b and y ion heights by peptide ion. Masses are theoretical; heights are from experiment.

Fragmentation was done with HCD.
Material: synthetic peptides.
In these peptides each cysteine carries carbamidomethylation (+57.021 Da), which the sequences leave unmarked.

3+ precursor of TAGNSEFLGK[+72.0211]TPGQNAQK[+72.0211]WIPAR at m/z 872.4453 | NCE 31
> 172.108 <26> <y3 2+>
> 173.092 <50> <b2>
> 175.119 <225> <y1>
> 230.114 <30> <b3>
> 246.156 <36> <y2>
> 343.209 <999> <y3>
> 344.156 <44> <b4>
> 421.748 <6> <y6 2+>
> 431.188 <26> <b5>
> 456.293 <226> <y4>
> 539.264 <12> <b10 2+>
> 560.231 <18> <b6>
> 642.372 <197> <y5>
> 670.857 <5> <y11 2+>
> 707.299 <25> <b7>
> 719.383 <154> <y12 2+>
> 769.907 <58> <y13 2+>
> 787.876 <6> <b15 2+>
> 820.384 <45> <b8>
> 842.488 <88> <y6>
> 877.405 <12> <b9>
> 970.547 <103> <y7>
> 987.482 <34> <b18 2+>
> 1041.584 <63> <y8>
> 1077.521 <56> <b10>
> 1136.590 <7> <y19 2+>
> 1155.627 <131> <y9>
> 1178.569 <36> <b11>
> 1193.611 <3> <y20 2+>
> 1257.640 <4> <y22 2+>
> 1275.622 <3> <b12>
> 1340.707 <15> <y11>
> 1437.760 <86> <y12>
> 1538.807 <16> <y13>
> 1645.782 <6> <b16>

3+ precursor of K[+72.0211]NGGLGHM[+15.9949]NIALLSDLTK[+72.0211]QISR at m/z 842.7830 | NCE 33
> 175.119 <396> <y1>
> 262.151 <178> <y2>
> 315.166 <199> <b2>
> 372.188 <67> <b3>
> 375.235 <103> <y3>
> 402.732 <71> <y6 2+>
> 442.208 <47> <b8 2+>
> 499.230 <252> <b9 2+>
> 503.294 <243> <y4>
> 555.772 <172> <b10 2+>
> 591.290 <207> <b11 2+>
> 647.832 <61> <b12 2+>
> 703.410 <229> <y5>
> 736.374 <78> <b7>
> 804.457 <447> <y6>
> 917.541 <359> <y7>
> 1032.568 <373> <y8>
> 1119.600 <999> <y9>
> 1181.573 <172> <b11>
> 1232.684 <459> <y10>
> 1294.657 <68> <b12>
> 1345.769 <252> <y11>
> 1416.806 <207> <y12>

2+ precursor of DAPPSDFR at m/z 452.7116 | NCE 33
> 175.119 <170> <y1>
> 187.071 <98> <b2>
> 284.124 <9> <b3>
> 311.153 <306> <y5 2+>
> 322.187 <691> <y2>
> 359.680 <545> <y6 2+>
> 437.214 <30> <y3>
> 524.246 <122> <y4>
> 621.299 <999> <y5>
> 718.352 <248> <y6>

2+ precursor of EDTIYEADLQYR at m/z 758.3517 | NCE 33
> 175.119 <90> <y1>
> 245.077 <145> <b2>
> 338.182 <41> <y2>
> 346.124 <213> <b3>
> 459.209 <23> <b4>
> 466.241 <45> <y3>
> 579.325 <241> <y4>
> 694.352 <104> <y5>
> 765.389 <284> <y6>
> 894.432 <404> <y7>
> 1057.495 <999> <y8>
> 1170.579 <103> <y9>
> 1271.627 <47> <y10>